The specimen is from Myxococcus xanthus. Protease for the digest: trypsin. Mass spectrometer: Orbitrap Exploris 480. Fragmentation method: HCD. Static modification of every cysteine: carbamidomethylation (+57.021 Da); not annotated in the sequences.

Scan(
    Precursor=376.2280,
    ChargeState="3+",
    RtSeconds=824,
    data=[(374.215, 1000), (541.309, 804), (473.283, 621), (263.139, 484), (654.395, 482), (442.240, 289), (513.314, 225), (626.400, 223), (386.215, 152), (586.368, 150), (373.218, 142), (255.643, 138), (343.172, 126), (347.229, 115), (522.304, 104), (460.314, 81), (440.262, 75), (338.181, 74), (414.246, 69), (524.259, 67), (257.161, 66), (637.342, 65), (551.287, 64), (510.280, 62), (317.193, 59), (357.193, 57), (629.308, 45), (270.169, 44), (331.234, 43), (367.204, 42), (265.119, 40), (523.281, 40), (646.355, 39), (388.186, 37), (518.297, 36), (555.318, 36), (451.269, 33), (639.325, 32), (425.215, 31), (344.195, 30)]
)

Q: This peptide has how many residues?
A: Length: 11 residues.

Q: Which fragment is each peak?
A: 317.193 y3 | 343.172 b3 | 374.215 y4 | 414.246 a4 | 425.215 b4-NH3 | 442.240 b4 | 473.283 y5 | 513.314 a5 | 541.309 b5 | 586.368 y6 | 626.400 a6 | 654.395 b6

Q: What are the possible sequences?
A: ARDVVIVGAAR
Certainty: firm

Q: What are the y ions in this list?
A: y3, y4, y5 and y6.

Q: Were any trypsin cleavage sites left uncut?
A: Uncut after R2; total 1.

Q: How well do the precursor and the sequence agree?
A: That is an error of +0.3 ppm, since the calculated m/z is 376.2279.

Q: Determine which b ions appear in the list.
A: b3, b4, b5 and b6.